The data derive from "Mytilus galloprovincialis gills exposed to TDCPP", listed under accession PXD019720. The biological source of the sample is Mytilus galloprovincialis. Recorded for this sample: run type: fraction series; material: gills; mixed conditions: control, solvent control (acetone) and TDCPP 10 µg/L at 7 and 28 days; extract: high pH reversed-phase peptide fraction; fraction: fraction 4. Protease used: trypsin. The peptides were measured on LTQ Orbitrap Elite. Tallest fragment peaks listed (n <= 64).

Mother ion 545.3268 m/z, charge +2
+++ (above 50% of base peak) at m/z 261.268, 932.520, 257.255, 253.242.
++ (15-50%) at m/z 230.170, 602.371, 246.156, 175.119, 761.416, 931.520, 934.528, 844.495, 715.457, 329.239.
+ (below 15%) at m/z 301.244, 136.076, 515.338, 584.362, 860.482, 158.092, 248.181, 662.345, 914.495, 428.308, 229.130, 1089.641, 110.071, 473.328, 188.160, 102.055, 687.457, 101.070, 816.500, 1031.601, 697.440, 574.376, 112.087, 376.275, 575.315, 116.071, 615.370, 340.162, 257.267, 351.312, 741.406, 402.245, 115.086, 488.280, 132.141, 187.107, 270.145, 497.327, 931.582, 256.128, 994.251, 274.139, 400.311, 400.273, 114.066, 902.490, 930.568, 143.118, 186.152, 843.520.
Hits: {"[TMT6plex]-VVSSLEAR": "99%"}
Elemental formula: C44[13C]4H85N12[15N]O15
Precursor mass error: -0.2 ppm
Explained intensity: 43%
Bond coverage: 7 of 7
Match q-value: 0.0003
Protein's organism: Mytilus galloprovincialis
Residues the ladder does not order: none
Marked peaks:
- imm. E, 102.055
- imm. R-NH3, 112.087
- y1-NH3, 158.092
- y1, 175.119
- y2-NH3, 229.130
- intact tag, 230.170
- y2, 246.156
- internal VSS-H2O, 256.128
- internal VSS, 274.139
- a1, 301.244
- b1, 329.239
- a2, 400.311
- b2, 428.308
- y4, 488.280
- b3-H2O, 497.327
- b3, 515.338
- a4, 574.376
- y5, 575.315
- b4-H2O, 584.362
- b4, 602.371
- y6, 662.345
- a5, 687.457
- b5-H2O, 697.440
- b5, 715.457
- y7, 761.416
- a6, 816.500
- b6, 844.495
- precursor, 1089.641